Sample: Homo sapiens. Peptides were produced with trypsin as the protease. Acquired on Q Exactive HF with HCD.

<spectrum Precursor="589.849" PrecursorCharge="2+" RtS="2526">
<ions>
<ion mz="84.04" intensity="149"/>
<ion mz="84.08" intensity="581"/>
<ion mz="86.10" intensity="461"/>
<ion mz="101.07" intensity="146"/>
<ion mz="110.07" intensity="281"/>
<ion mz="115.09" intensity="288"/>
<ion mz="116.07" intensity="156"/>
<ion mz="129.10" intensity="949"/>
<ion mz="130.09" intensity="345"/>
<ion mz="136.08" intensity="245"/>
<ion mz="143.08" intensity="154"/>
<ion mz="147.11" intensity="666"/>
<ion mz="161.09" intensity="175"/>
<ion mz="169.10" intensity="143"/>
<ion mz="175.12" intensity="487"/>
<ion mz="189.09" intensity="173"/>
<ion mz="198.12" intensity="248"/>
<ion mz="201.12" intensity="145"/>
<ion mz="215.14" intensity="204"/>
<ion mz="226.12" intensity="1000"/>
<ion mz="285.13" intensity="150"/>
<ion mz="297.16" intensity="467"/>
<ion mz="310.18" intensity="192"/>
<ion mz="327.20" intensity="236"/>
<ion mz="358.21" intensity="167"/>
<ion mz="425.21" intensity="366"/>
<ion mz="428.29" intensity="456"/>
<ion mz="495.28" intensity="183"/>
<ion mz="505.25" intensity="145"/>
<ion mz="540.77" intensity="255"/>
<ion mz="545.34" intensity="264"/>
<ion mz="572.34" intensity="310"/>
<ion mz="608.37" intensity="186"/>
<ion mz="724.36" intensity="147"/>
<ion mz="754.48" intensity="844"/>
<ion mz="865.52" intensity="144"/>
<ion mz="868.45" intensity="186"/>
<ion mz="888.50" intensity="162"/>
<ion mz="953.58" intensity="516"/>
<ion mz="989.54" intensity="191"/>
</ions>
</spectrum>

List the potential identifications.
  PQAQPTKPALK (near certain, 99%)

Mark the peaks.
immonium Q-NH3 84.04
immonium K-NH3 84.08
immonium L/I 86.10
immonium Q 101.07
y1-H2O 129.10
y1-NH3 130.09
y1 147.11
internal PA 169.10
a2 198.12
b2 226.12
b3 297.16
internal PTK 327.20
b4 425.21
y4 428.29
internal PTKPAL 608.37
y7 754.48
y8-NH3 865.52
y9 953.58

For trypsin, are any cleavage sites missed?
No site was missed.

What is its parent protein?
Double-stranded RNA-binding protein Staufen homolog 1 (STAU1, O95793), residues 357 to 367.